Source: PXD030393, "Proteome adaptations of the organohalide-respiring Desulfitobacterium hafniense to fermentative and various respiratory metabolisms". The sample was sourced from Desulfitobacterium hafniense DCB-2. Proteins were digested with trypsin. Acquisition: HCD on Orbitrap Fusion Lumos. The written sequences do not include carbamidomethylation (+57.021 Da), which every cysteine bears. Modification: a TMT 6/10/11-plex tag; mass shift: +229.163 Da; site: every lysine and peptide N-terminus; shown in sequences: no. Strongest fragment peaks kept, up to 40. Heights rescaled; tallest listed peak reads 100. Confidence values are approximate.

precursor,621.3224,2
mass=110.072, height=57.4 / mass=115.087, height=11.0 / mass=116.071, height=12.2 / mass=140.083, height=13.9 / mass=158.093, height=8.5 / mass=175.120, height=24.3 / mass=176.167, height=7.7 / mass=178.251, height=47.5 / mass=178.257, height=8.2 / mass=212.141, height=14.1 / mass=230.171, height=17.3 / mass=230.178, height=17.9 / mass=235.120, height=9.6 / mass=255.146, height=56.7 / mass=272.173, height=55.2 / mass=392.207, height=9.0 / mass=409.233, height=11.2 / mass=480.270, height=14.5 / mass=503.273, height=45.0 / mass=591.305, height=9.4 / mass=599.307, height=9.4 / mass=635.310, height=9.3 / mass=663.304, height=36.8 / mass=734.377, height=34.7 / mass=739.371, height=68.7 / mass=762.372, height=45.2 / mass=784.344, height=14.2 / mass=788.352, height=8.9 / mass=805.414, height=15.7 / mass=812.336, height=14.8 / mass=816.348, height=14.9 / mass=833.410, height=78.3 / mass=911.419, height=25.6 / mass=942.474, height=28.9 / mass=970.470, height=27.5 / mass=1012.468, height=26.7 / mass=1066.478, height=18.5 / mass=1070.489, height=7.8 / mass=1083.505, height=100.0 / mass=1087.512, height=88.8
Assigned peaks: 833.41 is b6, 739.37 is y6, 110.07 is imm. H, 255.15 is y2-NH3, 272.17 is y2, 762.37 is b5, 503.27 is b3, 663.30 is b4, 734.38 is a5, 942.47 is a7, 970.47 is b7, 911.42 is y8, 175.12 is y1, 230.17 is tag ion, 805.41 is a6, 480.27 is y4, 409.23 is y3, 235.12 is internal HP, 635.31 is a4, 392.21 is y3-NH3, 158.09 is y1-NH3
Hits:
1) TGDCVAHPR (very high)
PTMs: only the fixed ones
Monoisotopic mass: 1240.6185 Da
Share of listed intensity explained: 60%
Bond coverage: 7 of 8
From protein: Reductive dehalogenase (Dhaf_0711, B8FVY9)
Taxon: Desulfitobacterium hafniense
Observed mass: 1240.630 Da
Residues the ladder does not order: G2-D3